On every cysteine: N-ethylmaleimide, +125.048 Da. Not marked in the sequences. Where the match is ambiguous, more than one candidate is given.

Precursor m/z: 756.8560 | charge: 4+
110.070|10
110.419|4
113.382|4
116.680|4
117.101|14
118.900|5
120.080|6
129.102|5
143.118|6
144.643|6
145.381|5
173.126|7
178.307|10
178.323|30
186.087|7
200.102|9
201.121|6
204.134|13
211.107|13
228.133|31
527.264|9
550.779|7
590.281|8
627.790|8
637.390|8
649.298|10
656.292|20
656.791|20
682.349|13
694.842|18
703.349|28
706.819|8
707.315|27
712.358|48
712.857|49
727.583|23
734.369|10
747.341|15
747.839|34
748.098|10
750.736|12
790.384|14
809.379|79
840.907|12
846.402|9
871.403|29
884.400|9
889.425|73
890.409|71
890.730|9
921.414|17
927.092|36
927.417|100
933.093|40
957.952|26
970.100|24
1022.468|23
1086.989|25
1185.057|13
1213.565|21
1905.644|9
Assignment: VQQGGEGPVEEHPGMELDRELEYGVGGR (0.90)
PTMs: none; Error: -3.1 ppm; Order not shown by the fragments: V1-Q2, G5-E6, P8-V9, G14-E16, L17-R28
Annotated peaks:
- 682.35: y12^2
- 840.91: y15^2
- 889.43: y16^2
- 957.95: y17^2
- 1022.47: y18^2
- 1086.99: y19^2
- 1185.06: y21^2
- 1213.57: y22^2
- 809.38: y22^3
- 871.40: y24^3
- 890.41: y25^3
- 933.09: y26^3
- 228.13: b2
- 656.29: b7
- 211.11: b2-NH3
- 186.09: int. QG
- 110.07: imm H

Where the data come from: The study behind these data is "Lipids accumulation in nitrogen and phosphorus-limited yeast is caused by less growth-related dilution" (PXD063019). The study covers Yarrowia lipolytica and Rhodotorula toruloides. Sample conditions: strain: IFO0880; material: cells; method: label-free data-dependent acquisition, Orbitrap Fusion Lumos. Proteolysis: trypsin. Fragmentation was carried out by HCD.